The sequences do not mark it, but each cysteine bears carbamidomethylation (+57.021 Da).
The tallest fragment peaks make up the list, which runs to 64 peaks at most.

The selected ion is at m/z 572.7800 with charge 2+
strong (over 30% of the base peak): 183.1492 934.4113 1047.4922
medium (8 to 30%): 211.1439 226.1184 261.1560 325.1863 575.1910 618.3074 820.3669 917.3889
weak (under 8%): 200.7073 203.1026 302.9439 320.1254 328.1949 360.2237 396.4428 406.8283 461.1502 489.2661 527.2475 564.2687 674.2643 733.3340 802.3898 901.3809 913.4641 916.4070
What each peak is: 261.1560 y2; 360.2237 y3; 489.2661 y4; 618.3074 y5; 733.3340 y6; 820.3669 y7; 934.4113 y8; 1047.4922 y9; 211.1439 b2; 325.1863 b3; 527.2475 b5; 916.4070 y8-H2O; 917.3889 y8-NH3; 183.1492 a2; 564.2687 precursor-NH3 2+; 461.1502 int SDEE
Leading candidate: PLNSDEEVNK
Confidence: confident, 99%
Modifications: none
Monoisotopic mass: 1143.5408 Da
Explained intensity: 85%
Source protein: Ester hydrolase C11orf54 (C11orf54, Q9H0W9)
Protein's organism: Homo sapiens
Measured neutral mass: 1143.545 Da
Order not shown by the fragments: N9-K10

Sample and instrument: In terms of species, the sample is from Homo sapiens. Sample details: run type: fraction series; material: cell lysate tryptic digest; method: 2D SCX-RP UHPLC-MS/MS, long gradients; fraction: SCX 10 mM salt step. How were the ions fragmented? By HCD.